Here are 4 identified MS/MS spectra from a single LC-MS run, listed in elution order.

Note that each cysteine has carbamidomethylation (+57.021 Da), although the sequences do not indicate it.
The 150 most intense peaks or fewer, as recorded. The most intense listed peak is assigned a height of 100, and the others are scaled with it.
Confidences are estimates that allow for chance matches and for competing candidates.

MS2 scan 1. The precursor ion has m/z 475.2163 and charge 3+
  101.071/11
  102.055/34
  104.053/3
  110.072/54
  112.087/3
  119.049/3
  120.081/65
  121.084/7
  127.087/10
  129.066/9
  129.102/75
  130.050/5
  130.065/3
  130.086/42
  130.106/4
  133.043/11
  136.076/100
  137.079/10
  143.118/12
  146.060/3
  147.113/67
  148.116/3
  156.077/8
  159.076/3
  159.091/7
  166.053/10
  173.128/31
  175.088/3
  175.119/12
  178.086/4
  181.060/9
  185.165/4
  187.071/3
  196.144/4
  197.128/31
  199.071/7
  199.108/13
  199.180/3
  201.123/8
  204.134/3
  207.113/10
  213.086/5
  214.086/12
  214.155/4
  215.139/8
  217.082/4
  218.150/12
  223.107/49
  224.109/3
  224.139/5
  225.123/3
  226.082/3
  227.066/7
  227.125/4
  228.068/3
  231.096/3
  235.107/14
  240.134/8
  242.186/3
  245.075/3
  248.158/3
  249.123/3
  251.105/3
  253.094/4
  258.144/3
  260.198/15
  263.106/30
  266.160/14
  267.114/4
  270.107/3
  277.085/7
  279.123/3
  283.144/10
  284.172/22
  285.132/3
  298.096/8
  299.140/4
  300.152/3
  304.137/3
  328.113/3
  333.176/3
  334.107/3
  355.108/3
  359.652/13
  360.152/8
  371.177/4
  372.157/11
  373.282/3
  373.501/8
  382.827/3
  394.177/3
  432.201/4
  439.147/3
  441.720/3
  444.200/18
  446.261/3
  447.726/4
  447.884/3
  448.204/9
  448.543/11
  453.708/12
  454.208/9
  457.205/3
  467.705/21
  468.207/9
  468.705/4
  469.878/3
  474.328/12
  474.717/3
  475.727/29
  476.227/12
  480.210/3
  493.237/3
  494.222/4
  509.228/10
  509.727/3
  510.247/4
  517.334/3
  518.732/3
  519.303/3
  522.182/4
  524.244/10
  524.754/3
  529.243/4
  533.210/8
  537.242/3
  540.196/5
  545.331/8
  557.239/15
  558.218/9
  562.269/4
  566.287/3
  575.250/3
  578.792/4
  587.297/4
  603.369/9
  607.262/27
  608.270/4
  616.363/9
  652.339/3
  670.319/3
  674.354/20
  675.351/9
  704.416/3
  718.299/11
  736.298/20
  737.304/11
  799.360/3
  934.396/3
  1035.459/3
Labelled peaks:
- y(1), 147.113
- y(2), 284.172
- y(3), 444.200
- y(4), 607.262
- y(4)++, 304.137
- y(5), 736.298
- y(7)++, 453.708
- y(8), 1035.459
- b(5), 575.250
- y(1)-H2O, 129.102
- y(1)-NH3, 130.086
- y(2)-H2O, 266.160
- y(3)-NH3++, 214.086
- y(5)-H2O, 718.299
- y(5)-H2O++, 359.652
- y(8)-H2O++, 509.228
- b(2)-H2O, 224.139
- b(2)-NH3, 225.123
- b(3)-H2O, 371.177
- b(3)-NH3, 372.157
- b(5)-H2O, 557.239
- b(5)-NH3, 558.218
- b(6)-H2O, 670.319
- b(7)-H2O, 799.360
- a(1), 101.071
- a(2), 214.155
- int(EGL), 300.152
- int(M(+15.99)EG), 334.107
- imm. E, 102.055
- imm. M, 104.053
- imm. H, 110.072
- imm. C(cam), 133.043
- imm. Y, 136.076
- imm. Y iso1, 137.079
- y(1) iso1, 148.116
- y(5)-H2O++ iso1, 360.152
- y(7)++ iso1, 454.208
- y(8)-H2O++ iso1, 509.727
- y(4) iso1, 608.270
- y(5) iso1, 737.304
Potential peptides:
* QLM(+15.99)EGLEYCHK | secure
Chemical formula: C60H94N16O20S2; Intensity explained: 45%; Order not fixed by the main ion series: Q1-M3

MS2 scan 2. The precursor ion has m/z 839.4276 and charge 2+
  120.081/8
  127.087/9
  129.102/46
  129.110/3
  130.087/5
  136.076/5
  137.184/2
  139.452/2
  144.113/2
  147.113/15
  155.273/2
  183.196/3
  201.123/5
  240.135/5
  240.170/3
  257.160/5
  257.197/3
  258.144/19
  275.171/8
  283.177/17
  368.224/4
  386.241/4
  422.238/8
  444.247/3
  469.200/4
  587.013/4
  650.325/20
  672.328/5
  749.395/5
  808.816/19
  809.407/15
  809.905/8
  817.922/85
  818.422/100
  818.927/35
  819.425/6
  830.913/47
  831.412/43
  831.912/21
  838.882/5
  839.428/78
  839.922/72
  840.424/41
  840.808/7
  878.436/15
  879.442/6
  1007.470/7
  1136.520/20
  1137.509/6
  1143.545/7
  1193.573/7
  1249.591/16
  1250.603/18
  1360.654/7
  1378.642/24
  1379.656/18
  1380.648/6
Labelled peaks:
- y(1), 147.113
- y(2), 275.171
- y(3), 422.238
- y(5), 650.325
- y(6), 749.395
- y(7), 878.436
- y(8), 1007.470
- y(9), 1136.520
- y(10), 1249.591
- y(11), 1378.642
- y(1)-H2O, 129.102
- y(1)-NH3, 130.087
- y(2)-H2O, 257.160
- y(2)-NH3, 258.144
- y(11)-H2O, 1360.654
- b(2)-NH3, 283.177
- a(1), 144.113
- precursor-NH3++, 830.913
- precursor++, 839.428
- imm. F, 120.081
- precursor-NH3++ iso1, 831.412
- precursor-NH3++ iso2, 831.912
- precursor++ iso1, 839.922
- precursor++ iso2, 840.424
- y(7) iso1, 879.442
- y(10) iso1, 1250.603
- y(11) iso1, 1379.656
- y(11) iso2, 1380.648
Potential peptides:
* (+43.01)-KKELEEEVNNFQK | secure
Chemical formula: C72H116N20O26; Intensity explained: 62%; Order not fixed by the main ion series: K1-K2

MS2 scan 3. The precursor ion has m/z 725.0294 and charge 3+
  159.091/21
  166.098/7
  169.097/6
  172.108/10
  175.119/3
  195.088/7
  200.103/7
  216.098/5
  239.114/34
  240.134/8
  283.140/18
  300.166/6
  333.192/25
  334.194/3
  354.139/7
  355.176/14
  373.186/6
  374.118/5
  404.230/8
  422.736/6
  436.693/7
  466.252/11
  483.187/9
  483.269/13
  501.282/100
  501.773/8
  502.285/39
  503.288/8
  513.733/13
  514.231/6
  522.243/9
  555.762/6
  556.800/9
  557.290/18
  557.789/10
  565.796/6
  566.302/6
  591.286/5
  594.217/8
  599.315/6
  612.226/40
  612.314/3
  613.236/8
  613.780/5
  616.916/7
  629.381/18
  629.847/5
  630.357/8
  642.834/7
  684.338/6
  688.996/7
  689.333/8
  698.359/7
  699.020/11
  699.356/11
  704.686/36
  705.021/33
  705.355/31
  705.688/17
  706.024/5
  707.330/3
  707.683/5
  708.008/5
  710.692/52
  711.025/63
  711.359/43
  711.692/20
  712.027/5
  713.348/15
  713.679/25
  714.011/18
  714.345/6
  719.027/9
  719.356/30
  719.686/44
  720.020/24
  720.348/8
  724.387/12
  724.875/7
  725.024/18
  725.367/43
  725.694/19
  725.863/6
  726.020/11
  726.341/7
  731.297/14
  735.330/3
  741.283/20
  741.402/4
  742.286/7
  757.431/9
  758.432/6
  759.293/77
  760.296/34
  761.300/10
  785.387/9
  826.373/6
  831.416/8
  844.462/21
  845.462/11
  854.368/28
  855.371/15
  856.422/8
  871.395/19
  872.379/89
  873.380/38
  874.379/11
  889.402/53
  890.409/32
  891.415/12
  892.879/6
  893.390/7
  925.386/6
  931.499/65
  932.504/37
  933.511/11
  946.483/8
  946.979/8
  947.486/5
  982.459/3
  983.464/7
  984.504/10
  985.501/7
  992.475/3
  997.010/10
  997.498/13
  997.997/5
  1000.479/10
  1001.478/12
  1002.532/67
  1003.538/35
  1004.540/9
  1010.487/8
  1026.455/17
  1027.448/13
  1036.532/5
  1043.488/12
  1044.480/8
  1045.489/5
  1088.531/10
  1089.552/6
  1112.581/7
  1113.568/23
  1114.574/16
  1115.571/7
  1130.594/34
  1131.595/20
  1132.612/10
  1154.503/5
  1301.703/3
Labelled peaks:
- y(2), 333.192
- y(3), 404.230
- y(4), 501.282
- y(5), 629.381
- y(6), 757.431
- y(7), 844.462
- y(7)++, 422.736
- y(8), 931.499
- y(8)++, 466.252
- y(9), 1002.532
- y(9)++, 501.773
- y(10), 1130.594
- y(10)++, 565.796
- y(11), 1301.703
- b(2), 239.114
- b(3), 354.139
- b(4), 483.187
- b(5), 612.226
- b(6), 759.293
- b(7), 872.379
- b(7)++, 436.693
- b(8), 1043.488
- b(8)++, 522.243
- y(4)-H2O, 483.269
- y(10)-H2O, 1112.581
- y(10)-NH3, 1113.568
- y(10)-H2O++, 556.800
- y(10)-NH3++, 557.290
- y(11)-NH3++, 642.834
- b(5)-H2O, 594.217
- b(6)-H2O, 741.283
- b(7)-H2O, 854.368
- b(8)-NH3, 1026.455
- b(8)-NH3++, 513.733
- b(9)-NH3, 1154.503
- a(6), 731.297
- precursor-H2O+++, 719.027
- precursor-NH3+++, 719.356
- precursor+++, 725.024
- int(PA), 169.097
- int(QA-CO), 172.108
- int(QA), 200.103
- int(SQ), 216.098
- int(K(+43.01)Q), 300.166
- int(PAW), 355.176
- int(DEE), 374.118
- imm. W, 159.091
- y(2) iso1, 334.194
- y(4) iso1, 502.285
- y(4) iso2, 503.288
- b(8)-NH3++ iso1, 514.231
- y(10)-NH3++ iso1, 557.789
- y(10)++ iso1, 566.302
- precursor-NH3+++ iso1, 719.686
- precursor-NH3+++ iso2, 720.020
- precursor-NH3+++ iso3, 720.348
- b(6)-H2O iso1, 742.286
- y(6) iso1, 758.432
- b(6) iso1, 760.296
- b(6) iso2, 761.300
- y(7) iso1, 845.462
- b(7)-H2O iso1, 855.371
- b(7) iso1, 873.380
- b(7) iso2, 874.379
- y(8) iso1, 932.504
- y(8) iso2, 933.511
- y(9) iso1, 1003.538
- y(9) iso2, 1004.540
- y(10)-NH3 iso1, 1114.574
- y(10)-NH3 iso2, 1115.571
- y(10) iso1, 1131.595
Potential peptides:
* HTDEEFLK(+43.01)QASSQKPAWK | secure
Chemical formula: C96H145N27O31; Intensity explained: 59%; Order not fixed by the main ion series: H1-T2, W17-K18

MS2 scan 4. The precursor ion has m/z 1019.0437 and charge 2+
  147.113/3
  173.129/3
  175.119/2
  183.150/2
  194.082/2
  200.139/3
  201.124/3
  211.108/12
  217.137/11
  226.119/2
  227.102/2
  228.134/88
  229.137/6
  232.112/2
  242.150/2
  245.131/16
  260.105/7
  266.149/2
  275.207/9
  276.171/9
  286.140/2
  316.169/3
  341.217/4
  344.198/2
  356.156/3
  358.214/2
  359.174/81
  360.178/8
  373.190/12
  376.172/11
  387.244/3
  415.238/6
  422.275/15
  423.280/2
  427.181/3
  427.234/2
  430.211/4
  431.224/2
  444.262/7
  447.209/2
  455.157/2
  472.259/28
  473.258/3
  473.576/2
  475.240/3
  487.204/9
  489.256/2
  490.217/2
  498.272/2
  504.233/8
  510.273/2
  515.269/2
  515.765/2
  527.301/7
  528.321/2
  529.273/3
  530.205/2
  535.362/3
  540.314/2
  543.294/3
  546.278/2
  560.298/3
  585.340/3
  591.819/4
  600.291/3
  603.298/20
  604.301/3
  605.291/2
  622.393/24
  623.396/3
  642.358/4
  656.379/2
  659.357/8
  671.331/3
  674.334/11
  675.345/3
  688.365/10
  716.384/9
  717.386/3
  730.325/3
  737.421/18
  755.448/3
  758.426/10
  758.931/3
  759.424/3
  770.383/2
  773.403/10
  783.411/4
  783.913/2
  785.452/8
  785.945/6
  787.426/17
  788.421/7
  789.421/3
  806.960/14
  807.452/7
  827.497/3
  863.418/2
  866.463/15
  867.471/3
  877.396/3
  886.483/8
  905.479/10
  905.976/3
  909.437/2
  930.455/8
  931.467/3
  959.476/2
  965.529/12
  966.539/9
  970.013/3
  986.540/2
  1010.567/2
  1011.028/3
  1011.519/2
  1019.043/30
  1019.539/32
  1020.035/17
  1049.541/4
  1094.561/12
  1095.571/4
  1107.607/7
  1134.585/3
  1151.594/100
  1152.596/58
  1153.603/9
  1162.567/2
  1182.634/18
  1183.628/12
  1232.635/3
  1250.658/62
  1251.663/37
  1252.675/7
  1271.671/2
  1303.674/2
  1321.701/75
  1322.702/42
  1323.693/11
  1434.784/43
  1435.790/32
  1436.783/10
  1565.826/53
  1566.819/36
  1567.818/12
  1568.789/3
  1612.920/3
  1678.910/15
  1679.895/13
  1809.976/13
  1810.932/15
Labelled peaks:
- y(1), 147.113
- y(2), 275.207
- y(3), 422.275
- y(4), 535.362
- y(5), 622.393
- y(6), 737.421
- y(7), 866.463
- y(8), 965.529
- y(10), 1151.594
- y(11), 1250.658
- y(12), 1321.701
- y(13), 1434.784
- y(14), 1565.826
- y(14)++, 783.411
- y(15), 1678.910
- y(16)++, 905.479
- b(2), 228.134
- b(3), 359.174
- b(4), 472.259
- b(5), 603.298
- b(6), 716.384
- b(7), 787.426
- b(8), 886.483
- b(2)-NH3, 211.108
- a(2), 200.139
- a(4), 444.262
- a(7), 759.424
- precursor++, 1019.043
- int(SI-CO), 173.129
- int(SI), 201.124
- int(MI-CO), 217.137
- int(QM-CO), 232.112
- int(MI), 245.131
- int(QM), 260.105
- int(FK), 276.171
- int(VGE), 286.140
- int(MLA), 316.169
- int(LAVG), 341.217
- int(IML), 358.214
- int(QMI), 373.190
- int(MIM), 376.172
- int(MLAV), 415.238
- int(MIML), 489.256
- int(QMIM), 504.233
- b(2) iso1, 229.137
- b(3) iso1, 360.178
- y(3) iso1, 423.280
- b(4) iso1, 473.258
- b(5) iso1, 604.301
- y(5) iso1, 623.396
- b(6) iso1, 717.386
- y(14)++ iso1, 783.913
- y(7) iso1, 867.471
- y(16)++ iso1, 905.976
- y(8) iso1, 966.539
- precursor++ iso1, 1019.539
- precursor++ iso2, 1020.035
- y(10) iso1, 1152.596
- y(10) iso2, 1153.603
- y(11) iso1, 1251.663
- y(11) iso2, 1252.675
- y(12) iso1, 1322.702
- y(13) iso1, 1435.790
- y(13) iso2, 1436.783
- y(14) iso1, 1566.819
- y(14) iso2, 1567.818
Potential peptides:
* VQMIMLAVGEVEDSIFKK | secure
Chemical formula: C91H153N21O27S2; Intensity explained: 76%; Order not fixed by the main ion series: V1-Q2, G9-E10

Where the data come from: Organism of origin: Homo sapiens. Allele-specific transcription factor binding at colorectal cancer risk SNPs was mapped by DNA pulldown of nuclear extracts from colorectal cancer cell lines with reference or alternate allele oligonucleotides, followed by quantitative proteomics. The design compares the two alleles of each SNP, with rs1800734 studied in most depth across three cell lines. Sample conditions: strain: LoVo. Enzyme used for proteolysis: trypsin. Fragmentation by HCD.